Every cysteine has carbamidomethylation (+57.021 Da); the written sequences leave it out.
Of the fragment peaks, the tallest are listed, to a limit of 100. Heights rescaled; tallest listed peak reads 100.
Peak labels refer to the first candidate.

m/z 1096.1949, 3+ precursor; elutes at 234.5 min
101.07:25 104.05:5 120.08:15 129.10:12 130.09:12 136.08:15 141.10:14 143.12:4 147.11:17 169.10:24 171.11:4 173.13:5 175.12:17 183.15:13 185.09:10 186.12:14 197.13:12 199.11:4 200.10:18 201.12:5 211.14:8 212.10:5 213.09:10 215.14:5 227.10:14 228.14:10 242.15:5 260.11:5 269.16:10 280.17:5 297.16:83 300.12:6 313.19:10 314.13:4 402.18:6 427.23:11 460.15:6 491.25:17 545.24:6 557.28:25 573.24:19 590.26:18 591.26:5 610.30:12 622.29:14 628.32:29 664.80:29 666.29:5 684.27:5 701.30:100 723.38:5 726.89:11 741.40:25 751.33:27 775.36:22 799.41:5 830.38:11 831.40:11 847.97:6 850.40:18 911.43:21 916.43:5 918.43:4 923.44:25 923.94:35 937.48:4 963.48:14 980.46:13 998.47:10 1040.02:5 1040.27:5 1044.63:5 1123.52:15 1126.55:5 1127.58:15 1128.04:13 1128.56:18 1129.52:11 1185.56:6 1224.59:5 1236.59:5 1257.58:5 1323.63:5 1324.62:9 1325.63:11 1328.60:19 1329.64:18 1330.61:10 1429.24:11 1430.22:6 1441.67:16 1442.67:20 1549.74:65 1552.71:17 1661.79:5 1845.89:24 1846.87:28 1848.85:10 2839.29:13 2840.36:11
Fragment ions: 147.11 (y1 +K), 491.25 (y5), 622.29 (y6 +M), 751.33 (y7 +E), 850.40 (y8 +V), 963.48 (y9 +I), 1123.52 (y10 +C), 1236.59 (y11 +L), 1323.63 (y12 +S), 1549.74 (y14 +PE), 775.36 (y14++), 1845.89 (y17 +PAQ), 923.44 (y17++), 185.09 (b2 +PS), 300.12 (b3 +D), 460.15 (b4 +C), 573.24 (b5 +L), 701.30 (b6 +Q), 911.43 (b8 +PL), 998.47 (b9 +S), 1129.52 (b10 +M), 1257.58 (b11 +Q), 1328.60 (b12 +A), 1441.67 (b13 +L), 129.10 (y1-H2O), 130.09 (y1-NH3), 610.30 (y11-NH3++), 830.38 (y15-H2O++), 684.27 (b6-NH3), 980.46 (b9-H2O), 545.24 (a5), 297.16 (int. PAQ), 313.19 (int. QAL), 314.13 (int. PES), 402.18 (int. CLQ), 557.28 (int. PLSMQ), 628.32 (int. PLSMQA), 101.07 (Imm-Q), 104.05 (Imm-M), 923.94 (y17++ isotope), 1442.67 (b13 isotope)
Sequences that fit:
  PSDCLQPLSMQALPAQPESLCIVEMGGTEK (prob. 99%)
Molecular formula: C138H228N36O48S4; Monoisotopic mass: 3285.5390 Da; Matched intensity: 57%; Bonds covered: 21 of 29; Protein: Splicing factor 3B subunit 3 (SF3B3, Q15393); Residues: 621-650; Protein's organism: Homo sapiens

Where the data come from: Sample: Homo sapiens. Sample conditions: material: cell line; strain: A2780. Note that fragmentation was by HCD.